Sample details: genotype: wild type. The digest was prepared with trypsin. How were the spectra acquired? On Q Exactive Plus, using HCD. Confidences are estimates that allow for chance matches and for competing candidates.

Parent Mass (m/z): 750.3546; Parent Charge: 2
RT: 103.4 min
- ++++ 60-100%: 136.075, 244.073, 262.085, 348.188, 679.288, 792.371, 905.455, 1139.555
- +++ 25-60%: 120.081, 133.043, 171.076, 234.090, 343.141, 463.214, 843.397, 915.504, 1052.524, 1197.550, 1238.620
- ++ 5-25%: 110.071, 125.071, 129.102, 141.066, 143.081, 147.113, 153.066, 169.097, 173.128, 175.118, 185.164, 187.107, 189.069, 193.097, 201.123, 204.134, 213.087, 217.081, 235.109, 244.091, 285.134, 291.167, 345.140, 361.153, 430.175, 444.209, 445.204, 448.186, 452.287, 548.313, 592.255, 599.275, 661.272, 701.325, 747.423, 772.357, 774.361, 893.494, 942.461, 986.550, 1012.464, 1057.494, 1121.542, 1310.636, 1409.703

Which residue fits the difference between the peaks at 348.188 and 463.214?
Taking the difference yields 115.026, in agreement with aspartate (D), residue mass 115.027.

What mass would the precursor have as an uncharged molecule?
A neutral mass of 1498.695 Da follows from (m/z − 1.00728) × 2.

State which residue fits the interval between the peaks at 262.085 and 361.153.
Here the gap is 99.068, a match for valine (V) with its residue mass of 99.068.

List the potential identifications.
C[Carbamidomethyl]TVSFLLSEDGSGK, probability 0.99

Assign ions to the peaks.
147.113: y1, 204.134: y2, 291.167: y3, 348.188: y4, 463.214: y5, 592.255: y6, 679.288: y7, 792.371: y8, 905.455: y9, 1052.524: y10, 1139.555: y11, 1238.620: y12, 262.085: b2, 361.153: b3, 448.186: b4, 129.102: y1-H2O, 187.107: y2-NH3, 445.204: y5-H2O, 661.272: y7-H2O, 774.361: y8-H2O, 1121.542: y11-H2O, 244.073: b2-H2O, 343.141: b3-H2O, 430.175: b4-H2O, 133.043: a1, 234.090: a2, 173.128: int TV-CO, 201.123: int TV, 217.081: int SE, 235.109: int SF, 120.081: F immonium

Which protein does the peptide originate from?
Hexokinase-1 (Hk1, P17710), residues 942 to 955.

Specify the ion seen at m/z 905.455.
The annotation at m/z 905.455 is y9, which stands for the last 9 residues (LLSEDGSGK), charge 1+.